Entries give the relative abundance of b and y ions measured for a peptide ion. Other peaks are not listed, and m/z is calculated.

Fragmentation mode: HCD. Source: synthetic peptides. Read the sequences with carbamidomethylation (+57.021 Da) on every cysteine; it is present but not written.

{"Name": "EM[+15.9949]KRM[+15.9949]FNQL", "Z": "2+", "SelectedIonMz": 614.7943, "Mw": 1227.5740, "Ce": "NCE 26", "productMz": [260.160, 277.085, 374.203, 476.755, 485.218, 549.247, 550.273, 561.281, 824.408, 855.385, 952.503, 969.428], "int": [0.274, 0.100, 0.127, 0.093, 0.206, 1.000, 0.411, 0.093, 0.251, 0.161, 0.182, 0.323], "ann": ["y2", "b2", "y3", "y7++", "b7++", "b8++", "y8++", "b4", "y6", "b6", "y7", "b7"]}

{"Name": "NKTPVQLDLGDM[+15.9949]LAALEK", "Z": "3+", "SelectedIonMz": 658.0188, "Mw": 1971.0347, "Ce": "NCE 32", "productMz": [147.113, 221.126, 243.145, 270.661, 276.155, 334.690, 344.193, 389.239, 391.232, 396.220, 441.246, 448.745, 453.734, 460.277, 482.244, 505.287, 531.314, 538.786, 540.314, 591.312, 644.398, 664.829, 668.373, 781.457, 791.433, 814.932, 865.456, 896.484, 906.460, 963.482, 1009.568, 1076.566, 1181.616, 1191.593, 1304.677, 1432.735], "int": [0.238, 0.024, 0.399, 0.042, 0.261, 0.251, 0.367, 0.333, 0.081, 0.080, 0.162, 0.146, 0.020, 0.523, 0.049, 0.048, 0.591, 0.176, 0.547, 0.017, 0.412, 0.041, 0.496, 0.108, 0.235, 0.019, 0.037, 0.713, 0.235, 1.000, 0.044, 0.280, 0.026, 0.277, 0.100, 0.016], "ann": ["y1", "b4++", "b2", "b5++", "y2", "b6++", "b3", "y3", "b7++", "y7++", "b4", "b8++", "y8++", "y4", "y9++", "b9++", "y5", "y10++", "b5", "b11++", "y6", "b12++", "b6", "b7", "y7", "y15++", "y16++", "b8", "y8", "y9", "b9", "y10", "b11", "y11", "y12", "y13"]}

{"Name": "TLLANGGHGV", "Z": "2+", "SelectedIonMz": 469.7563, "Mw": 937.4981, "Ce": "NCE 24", "productMz": [118.086, 175.108, 215.139, 312.167, 328.223, 362.690, 369.188, 399.260, 411.217, 419.233, 426.210, 513.303, 540.253, 611.290, 627.346, 724.374, 837.458], "int": [0.007, 0.007, 0.577, 0.022, 0.157, 0.155, 0.017, 0.040, 0.020, 0.036, 0.075, 0.012, 0.226, 0.476, 0.033, 1.000, 0.014], "ann": ["y1", "y2", "b2", "y3", "b3", "y8++", "y4", "b4", "b9++", "y9++", "y5", "b5", "y6", "y7", "b7", "y8", "y9"]}

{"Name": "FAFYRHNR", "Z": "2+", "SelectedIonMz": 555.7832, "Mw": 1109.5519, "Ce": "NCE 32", "productMz": [175.119, 219.113, 289.162, 366.181, 373.196, 426.221, 446.730, 468.727, 482.249, 685.346, 745.385, 822.405, 892.454, 936.448], "int": [1.000, 0.637, 0.198, 0.202, 0.107, 0.593, 0.310, 0.084, 0.247, 0.307, 0.064, 0.091, 0.081, 0.408], "ann": ["y1", "b2", "y2", "b3", "y5++", "y3", "y6++", "b7++", "y7++", "b5", "y5", "b6", "y6", "b7"]}

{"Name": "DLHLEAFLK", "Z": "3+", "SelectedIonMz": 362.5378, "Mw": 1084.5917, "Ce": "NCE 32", "productMz": [147.113, 204.136, 260.197, 366.177, 407.265, 478.302, 608.304], "int": [1.000, 0.101, 0.738, 0.731, 0.295, 0.261, 0.163], "ann": ["y1", "y3++", "y2", "b3", "y3", "y4", "b5"]}

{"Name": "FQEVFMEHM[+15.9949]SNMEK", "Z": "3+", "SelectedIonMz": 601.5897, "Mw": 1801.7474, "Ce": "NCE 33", "productMz": [147.113, 261.123, 276.134, 405.177, 407.196, 446.686, 511.208, 521.239, 576.728, 608.271, 650.262, 699.796, 755.306, 764.307, 764.317, 892.365, 1021.408, 1152.448, 1299.517], "int": [1.000, 0.060, 0.700, 0.222, 0.110, 0.197, 0.050, 0.131, 0.171, 0.230, 0.540, 0.167, 0.445, 0.349, 0.349, 0.300, 0.188, 0.108, 0.145], "ann": ["y1", "y4++", "b2", "b3", "y3", "y7++", "y8++", "y4", "y9++", "y5", "y10++", "y11++", "y6", "b12++", "y12++", "y7", "y8", "y9", "y10"]}

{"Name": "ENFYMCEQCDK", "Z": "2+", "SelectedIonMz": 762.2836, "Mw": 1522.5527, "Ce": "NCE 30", "productMz": [147.113, 244.093, 262.140, 391.161, 422.170, 485.675, 550.229, 679.272, 839.302, 970.343, 1133.406, 1280.474], "int": [0.094, 0.663, 0.062, 0.359, 0.213, 0.062, 0.144, 0.194, 0.686, 1.000, 0.633, 0.248], "ann": ["y1", "b2", "y2", "b3", "y3", "y7++", "y4", "y5", "y6", "y7", "y8", "y9"]}

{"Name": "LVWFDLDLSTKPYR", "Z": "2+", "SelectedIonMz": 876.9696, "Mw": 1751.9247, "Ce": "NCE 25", "productMz": [175.119, 213.160, 399.239, 435.235, 546.307, 546.806, 563.330, 604.320, 661.334, 664.378, 677.854, 751.410, 770.893, 774.419, 820.428, 864.494, 889.445, 979.521, 1002.529, 1089.562, 1092.605, 1190.609, 1207.632, 1354.700, 1540.779], "int": [0.043, 0.117, 0.189, 0.387, 0.057, 0.014, 0.076, 0.052, 0.082, 0.083, 0.159, 0.229, 1.000, 0.041, 0.114, 0.234, 0.102, 0.223, 0.052, 0.012, 0.181, 0.012, 0.317, 0.271, 0.128], "ann": ["y1", "b2", "b3", "y3", "b4", "y9++", "y4", "y10++", "b5", "y5", "y11++", "y6", "y12++", "b6", "y13++", "y7", "b7", "y8", "b8", "b9", "y9", "b10", "y10", "y11", "y12"]}

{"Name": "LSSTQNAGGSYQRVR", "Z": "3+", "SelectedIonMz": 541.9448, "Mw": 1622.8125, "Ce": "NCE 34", "productMz": [175.119, 201.123, 274.187, 430.288, 433.236, 461.746, 497.265, 554.286, 618.316, 631.305, 668.839, 702.342, 712.355, 755.871, 922.485, 993.522, 1107.565], "int": [0.118, 0.125, 0.026, 0.010, 0.030, 0.148, 0.163, 0.375, 0.304, 0.013, 0.304, 0.007, 0.870, 1.000, 0.030, 0.009, 0.011], "ann": ["y1", "b2", "y2", "y3", "y7++", "y8++", "y9++", "y10++", "y11++", "b6", "y12++", "b7", "y13++", "y14++", "y8", "y9", "y10"]}

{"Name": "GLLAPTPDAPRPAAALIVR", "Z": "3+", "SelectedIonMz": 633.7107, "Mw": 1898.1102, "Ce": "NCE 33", "productMz": [171.113, 175.119, 284.197, 355.234, 532.340, 567.859, 625.372, 673.899, 724.423, 772.949, 808.468, 810.520, 865.010], "int": [0.102, 0.044, 0.210, 0.034, 0.016, 0.196, 0.020, 0.226, 0.062, 1.000, 0.216, 0.021, 0.063], "ann": ["b2", "y1", "b3", "b4", "y10++", "y11++", "y12++", "y13++", "y14++", "y15++", "y16++", "y8", "y17++"]}

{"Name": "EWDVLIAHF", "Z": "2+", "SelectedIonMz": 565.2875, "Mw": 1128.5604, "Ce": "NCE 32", "productMz": [166.086, 303.145, 374.182, 431.156, 487.266, 600.350, 699.419, 814.446, 964.489], "int": [1.000, 0.899, 0.550, 0.087, 0.465, 0.697, 0.216, 0.523, 0.109], "ann": ["y1", "y2", "y3", "b3", "y4", "y5", "y6", "y7", "b8"]}

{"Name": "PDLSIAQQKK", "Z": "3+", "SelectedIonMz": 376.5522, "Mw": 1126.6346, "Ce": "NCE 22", "productMz": [147.113, 213.087, 266.166, 275.208, 301.685, 326.171, 358.227, 401.743, 403.266, 413.203, 458.285, 515.798, 526.287, 531.325, 602.362, 715.446, 802.478], "int": [0.090, 0.211, 0.054, 0.058, 0.206, 0.142, 0.040, 0.243, 0.122, 0.308, 0.470, 1.000, 0.198, 0.252, 0.281, 0.053, 0.110], "ann": ["y1", "b2", "y4++", "y2", "y5++", "b3", "y6++", "y7++", "y3", "b4", "y8++", "y9++", "b5", "y4", "y5", "y6", "y7"]}